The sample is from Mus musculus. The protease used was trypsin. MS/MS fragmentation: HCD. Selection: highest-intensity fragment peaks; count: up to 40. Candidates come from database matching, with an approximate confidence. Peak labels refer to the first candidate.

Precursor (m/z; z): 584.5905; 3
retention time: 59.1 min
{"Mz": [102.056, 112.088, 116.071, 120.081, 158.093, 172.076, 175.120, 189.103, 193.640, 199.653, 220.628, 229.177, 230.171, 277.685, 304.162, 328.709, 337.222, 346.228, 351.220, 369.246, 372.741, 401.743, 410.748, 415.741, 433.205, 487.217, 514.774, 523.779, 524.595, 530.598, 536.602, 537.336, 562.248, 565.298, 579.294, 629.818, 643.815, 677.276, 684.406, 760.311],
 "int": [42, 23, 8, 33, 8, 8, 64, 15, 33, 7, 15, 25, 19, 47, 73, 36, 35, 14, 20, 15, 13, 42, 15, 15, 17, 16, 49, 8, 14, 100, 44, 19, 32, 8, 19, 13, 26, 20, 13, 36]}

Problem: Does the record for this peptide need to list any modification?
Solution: Reportable modification: yes; a TMT 6/10/11-plex tag on the N-terminus, phosphorylation on S3 and oxidation on M6.

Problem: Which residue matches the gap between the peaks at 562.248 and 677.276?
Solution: For a gap of 115.028, the match is aspartate (D), with residue mass 115.027.

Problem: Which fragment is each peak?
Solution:
- y1, 175.120
- y2, 304.162
- y3, 433.205
- y4, 562.248
- y5, 677.276
- b1(2+), 193.640
- y1-17, 158.093
- y6-64, 760.311
- b3-98(2+), 277.685
- b4-98(2+), 351.220
- b5-98(2+), 415.741
- E immonium, 102.056
- R-17 immonium, 112.088
- F immonium, 120.081
- cleaved tag, 230.171

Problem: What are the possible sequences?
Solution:
- [+229.1629]-RVS[+79.9663]FEM[+15.9949]DEEER [very high]